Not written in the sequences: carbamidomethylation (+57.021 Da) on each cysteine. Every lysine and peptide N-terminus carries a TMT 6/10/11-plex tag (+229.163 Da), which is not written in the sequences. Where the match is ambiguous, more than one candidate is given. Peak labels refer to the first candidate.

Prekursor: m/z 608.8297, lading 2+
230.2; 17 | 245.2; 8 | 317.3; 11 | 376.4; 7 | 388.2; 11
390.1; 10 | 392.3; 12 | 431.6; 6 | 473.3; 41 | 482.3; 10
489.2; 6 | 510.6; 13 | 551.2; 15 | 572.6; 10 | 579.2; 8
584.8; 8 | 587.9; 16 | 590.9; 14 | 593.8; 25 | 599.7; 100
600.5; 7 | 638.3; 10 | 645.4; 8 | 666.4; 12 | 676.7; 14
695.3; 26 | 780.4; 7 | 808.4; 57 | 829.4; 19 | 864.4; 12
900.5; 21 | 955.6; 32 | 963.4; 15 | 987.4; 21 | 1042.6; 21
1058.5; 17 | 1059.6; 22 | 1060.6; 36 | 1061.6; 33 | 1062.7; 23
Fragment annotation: 579.2 is y5 | 666.4 is y6 | 829.4 is y7 | 900.5 is y8 | 317.3 is b1 | 388.2 is b2 | 551.2 is b3 | 638.3 is b4 | 695.3 is b5 | 808.4 is b6 | 955.6 is b7 | 1042.6 is b8 | 245.2 is y2-NH3 | 392.3 is y3-NH3 | 780.4 is a6 | 599.7 is precursor-H2O 2+
Match: SAYSGLFSR
Probability correct: 99%
Modifications: only the fixed ones
Chemical formula: C52[13C]4H86N13[15N]O16
Error: -0.2 ppm
Bond coverage: 8 of 8
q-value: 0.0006
Source protein: peptidylprolyl isomerase (PAPYR_3706, A0ABQ8UNC5)
Position in protein: 295-303
Species: Paratrimastix pyriformis
Observed mass: 1215.645 Da
Order taken from the database: none

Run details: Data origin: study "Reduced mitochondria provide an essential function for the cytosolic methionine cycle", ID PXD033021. Sample species: Paratrimastix pyriformis. Sample conditions: material: cells; tmt channels: differential centrifugation subcellular fractions (LOPIT). Proteins were digested with trypsin. Spectra were acquired by CID fragmentation; the instrument was Orbitrap Fusion. The fragment scans are low resolution (about ±0.5 m/z).